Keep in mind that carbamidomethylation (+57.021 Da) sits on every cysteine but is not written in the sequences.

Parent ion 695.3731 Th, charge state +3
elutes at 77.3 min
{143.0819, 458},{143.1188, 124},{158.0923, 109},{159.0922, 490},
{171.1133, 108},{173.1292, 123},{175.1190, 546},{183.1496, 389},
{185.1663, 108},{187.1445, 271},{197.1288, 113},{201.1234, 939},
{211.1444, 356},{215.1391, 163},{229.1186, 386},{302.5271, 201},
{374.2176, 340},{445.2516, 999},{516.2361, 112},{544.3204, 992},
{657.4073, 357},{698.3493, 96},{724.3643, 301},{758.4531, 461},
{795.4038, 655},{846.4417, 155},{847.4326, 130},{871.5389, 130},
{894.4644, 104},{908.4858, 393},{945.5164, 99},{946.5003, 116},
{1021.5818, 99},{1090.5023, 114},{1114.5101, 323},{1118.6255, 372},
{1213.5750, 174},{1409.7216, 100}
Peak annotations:
  175.12 y1 +R
  374.22 y4 +AAG
  445.25 y5 +A
  544.32 y6 +V
  657.41 y7 +L
  758.45 y8 +T
  871.54 y9 +L
  229.12 b2 +VE
  516.24 b5 +DTA
  1114.51 b10
  1213.58 b11 +V
  158.09 y1-NH3
  847.43 b16-NH3²⁺
  946.50 b19-H2O²⁺
  201.12 a2
  143.12 internal-VA-CO
  171.11 internal-VA
  187.14 internal-LT-CO
  197.13 internal-LT-H2O
  215.14 internal-LT
  698.35 internal-PTRDEV
Ranked matches:
* VEDTAPTRDEVLTLVAAAGR, confident
Molecular formula: C88H150N26O32; Theoretical neutral mass: 2083.0909 Da; Error: +3.1 ppm; Share of listed intensity explained: 61%; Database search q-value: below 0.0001; Observed mass: 2083.097 Da
Another precursor seems to contribute: AAEPLLATSVFDR, 2+, precursor 695.37. Ions: b2 143.08, y6 724.36, y7 795.40, y8 908.49, y10 1118.63

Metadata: Sample from Microbacterium sp. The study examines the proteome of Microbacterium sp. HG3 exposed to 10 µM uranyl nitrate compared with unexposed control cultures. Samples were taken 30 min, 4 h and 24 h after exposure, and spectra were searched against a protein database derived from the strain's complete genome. Recorded for this sample: strain: HG3. The enzyme used for digestion was trypsin. Spectra from Q Exactive HF.